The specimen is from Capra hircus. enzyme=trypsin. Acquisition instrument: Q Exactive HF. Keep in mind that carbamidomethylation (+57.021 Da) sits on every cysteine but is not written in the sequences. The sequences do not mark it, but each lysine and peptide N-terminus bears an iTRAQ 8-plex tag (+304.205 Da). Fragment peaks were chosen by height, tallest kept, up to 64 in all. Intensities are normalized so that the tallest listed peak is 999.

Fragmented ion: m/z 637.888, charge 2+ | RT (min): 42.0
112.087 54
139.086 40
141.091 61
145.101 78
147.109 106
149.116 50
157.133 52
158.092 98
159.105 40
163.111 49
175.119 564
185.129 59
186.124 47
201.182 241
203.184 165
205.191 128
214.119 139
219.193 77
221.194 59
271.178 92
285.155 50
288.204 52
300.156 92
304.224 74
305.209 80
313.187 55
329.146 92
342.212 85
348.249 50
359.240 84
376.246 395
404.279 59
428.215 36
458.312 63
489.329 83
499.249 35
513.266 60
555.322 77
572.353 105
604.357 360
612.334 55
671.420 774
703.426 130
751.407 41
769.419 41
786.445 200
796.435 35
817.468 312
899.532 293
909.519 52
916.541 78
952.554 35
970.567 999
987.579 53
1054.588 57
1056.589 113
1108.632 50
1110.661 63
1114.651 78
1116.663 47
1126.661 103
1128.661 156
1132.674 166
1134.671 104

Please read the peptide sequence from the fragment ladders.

The precursor is at m/z 637.888, its charge is 2+, and its neutral mass is 1273.761 Da.

The y series is read from the C-terminus and starts from water plus a proton (19.018):
y1 175.119: +156.101 = R
y2 288.204: +113.085 = L/I
y3 359.240: +71.036 = A
y4 458.312: +99.072 = V
y5 572.353: +114.041 = N
y6 671.420: +99.067 = V
y7 786.445: +115.025 = D
y8 899.532: +113.087 = L/I
Taking the last y ion from MH+ leaves 375.24 = A with the terminal +304.21

b series, N-terminal end first, starting from the mass of a proton (1.007):
b1 376.246: +375.239 = A with the terminal +304.21
b2 489.329: +113.083 = L/I
b3 604.357: +115.028 = D
b4 703.426: +99.069 = V
b5 817.468: +114.042 = N
b6 916.541: +99.073 = V
b7 987.579: +71.038 = A
MH+ less water exceeds the last b ion by 269.18, corresponding to a mass that would fit L/I + R

The spectrum matches ALDVNVALR, whose calculated mass is 1273.766 Da. The steps do not tell L from I, so the letters chosen there are not shown by the ladders.

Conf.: firm
What each peak is:
112.087,imm(R-NH3)
157.133,internal AL-CO
158.092,y1-NH3
175.119,y1
185.129,internal AL
186.124,internal VN-CO
214.119,internal VN
271.178,y2-NH3
285.155,internal NVA
288.204,y2
313.187,internal VNV
329.146,internal DVN
342.212,y3-NH3
348.249,a1
359.240,y3
376.246,b1
428.215,internal DVNV
458.312,y4
489.329,b2
555.322,y5-NH3
572.353,y5
604.357,b3
671.420,y6
703.426,b4
769.419,y7-NH3
786.445,y7
817.468,b5
899.532,y8
916.541,b6
970.567,b7-NH3
987.579,b7